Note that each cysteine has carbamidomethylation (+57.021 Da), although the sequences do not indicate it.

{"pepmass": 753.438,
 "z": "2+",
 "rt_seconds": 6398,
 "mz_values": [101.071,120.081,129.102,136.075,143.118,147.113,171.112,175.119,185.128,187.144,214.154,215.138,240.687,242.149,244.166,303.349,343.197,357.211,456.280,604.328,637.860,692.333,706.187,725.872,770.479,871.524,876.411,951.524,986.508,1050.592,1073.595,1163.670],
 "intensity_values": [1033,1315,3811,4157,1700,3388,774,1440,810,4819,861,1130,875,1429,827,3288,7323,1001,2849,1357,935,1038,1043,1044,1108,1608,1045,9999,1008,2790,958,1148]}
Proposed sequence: TIQIVPHITNEIK
Posterior probability: 99%
Alternatives: none in contention
Molecular formula: C68H116N18O20
Theoretical neutral mass: 1504.8613 Da
Bond coverage: 6 of 12
Order not fixed by the main ion series: T1-I2, P6-I8, T9-I12
Assigned peaks: 101.071 is imm(Q), 129.102 is y1-H2O, 147.113 is y1, 187.144 is a2, 214.154 is IQ-CO internal, 215.138 is b2, 242.149 is IQ internal, 343.197 is b3, 456.280 is b4, 604.328 is y5, 637.860 is y11-NH3^2+, 692.333 is PHITNE internal, 951.524 is y8, 1050.592 is y9, 1163.670 is y10

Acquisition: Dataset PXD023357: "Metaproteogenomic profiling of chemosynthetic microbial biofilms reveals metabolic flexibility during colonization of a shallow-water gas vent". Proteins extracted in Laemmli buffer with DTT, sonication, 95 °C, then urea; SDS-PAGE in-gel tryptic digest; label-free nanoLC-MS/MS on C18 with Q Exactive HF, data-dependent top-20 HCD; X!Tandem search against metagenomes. Sample conditions: organism: microbial mat metagenome (Epsilon- and Gammaproteobacteria); material: filamentous microbial biofilm; setting: shallow-water marine gas vent, about 3 m depth; extract: total protein, Laemmli buffer and urea, in-gel trypsin digest; method: label-free nanoLC-MS/MS, C18, Q Exactive HF, data-dependent acquisition. Digested with trypsin.